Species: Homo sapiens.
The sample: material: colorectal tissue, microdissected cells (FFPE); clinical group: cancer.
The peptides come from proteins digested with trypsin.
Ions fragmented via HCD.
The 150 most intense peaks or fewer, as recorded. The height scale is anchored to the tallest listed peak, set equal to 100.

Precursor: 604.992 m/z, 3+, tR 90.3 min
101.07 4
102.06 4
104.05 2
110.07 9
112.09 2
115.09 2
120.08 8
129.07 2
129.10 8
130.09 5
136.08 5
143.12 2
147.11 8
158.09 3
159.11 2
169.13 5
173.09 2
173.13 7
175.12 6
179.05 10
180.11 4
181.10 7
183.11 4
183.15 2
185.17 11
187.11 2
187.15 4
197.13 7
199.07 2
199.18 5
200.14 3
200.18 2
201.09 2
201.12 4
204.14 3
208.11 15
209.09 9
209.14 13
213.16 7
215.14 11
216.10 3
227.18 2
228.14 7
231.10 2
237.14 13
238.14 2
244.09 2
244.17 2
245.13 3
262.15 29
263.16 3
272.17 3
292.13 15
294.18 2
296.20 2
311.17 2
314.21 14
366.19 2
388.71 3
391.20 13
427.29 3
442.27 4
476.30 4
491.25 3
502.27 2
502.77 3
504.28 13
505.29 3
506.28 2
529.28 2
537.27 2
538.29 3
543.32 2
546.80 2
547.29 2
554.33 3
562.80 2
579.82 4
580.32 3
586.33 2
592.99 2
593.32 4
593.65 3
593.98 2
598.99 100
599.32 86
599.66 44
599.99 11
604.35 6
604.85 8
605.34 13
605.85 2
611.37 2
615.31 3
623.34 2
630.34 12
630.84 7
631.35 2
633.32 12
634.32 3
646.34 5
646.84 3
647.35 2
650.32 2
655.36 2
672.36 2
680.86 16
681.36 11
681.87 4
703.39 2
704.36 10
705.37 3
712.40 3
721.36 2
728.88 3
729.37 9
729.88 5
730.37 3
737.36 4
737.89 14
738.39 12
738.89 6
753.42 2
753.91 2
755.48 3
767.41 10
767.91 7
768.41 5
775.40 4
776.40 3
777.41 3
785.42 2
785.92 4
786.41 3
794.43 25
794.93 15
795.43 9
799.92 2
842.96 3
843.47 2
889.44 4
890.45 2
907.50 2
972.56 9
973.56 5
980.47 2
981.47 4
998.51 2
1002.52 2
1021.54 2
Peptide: QPLNTTRINAAEIESR (confident)
PTMs: none
Chemical formula: C75H129N25O27
Matched intensity: 64%
Protein: Tyrosine-protein phosphatase non-receptor type 11 (PTPN11, Q06124)
Order taken from the database: none
Peak assignments:
ion	m/z
y1	175.12
y2	262.15
y3	391.20
y4	504.28
y5	633.32
y6	704.36
y7	775.40
y8	889.44
y9	1002.52
y10++	579.82
y11++	630.34
y12++	680.86
y13++	737.89
y14++	794.43
y15++	842.96
y1-NH3	158.09
y2-NH3	245.13
y5-H2O	615.31
y12-NH3++	672.36
y13-H2O++	728.88
y13-NH3++	729.37
y14-H2O++	785.42
y14-NH3++	785.92
b2-H2O	208.11
b2-NH3	209.09
b5-NH3	537.27
b8-NH3	907.50
b9-NH3	1021.54
b10-NH3++	546.80
b12-H2O++	646.34
b14-H2O++	767.41
a1	101.07
parent-H2O+++	598.99
int AE-CO	173.09
int LN-CO	200.14
int AE	201.09
int NT	216.10
int LN	228.14
Imm-E	102.06
Imm-R-NH3	112.09
y2 13C	263.16
y4 13C	505.29
b10-NH3++ 13C	547.29
y10++ 13C	580.32
parent-H2O+++ 13C	599.32
parent-H2O+++ 13C2	599.66
parent-H2O+++ 13C3	599.99
y11++ 13C	630.84
y5 13C	634.32
b12-H2O++ 13C	646.84
b12-H2O++ 13C2	647.35
y12++ 13C	681.36
y12++ 13C2	681.87
y6 13C	705.37
y13-NH3++ 13C	729.88
y13-NH3++ 13C2	730.37
y13++ 13C	738.39
y13++ 13C2	738.89
b14-H2O++ 13C	767.91
b14-H2O++ 13C2	768.41
y7 13C	776.40
y14-NH3++ 13C	786.41
y14++ 13C	794.93
y14++ 13C2	795.43
y8 13C	890.45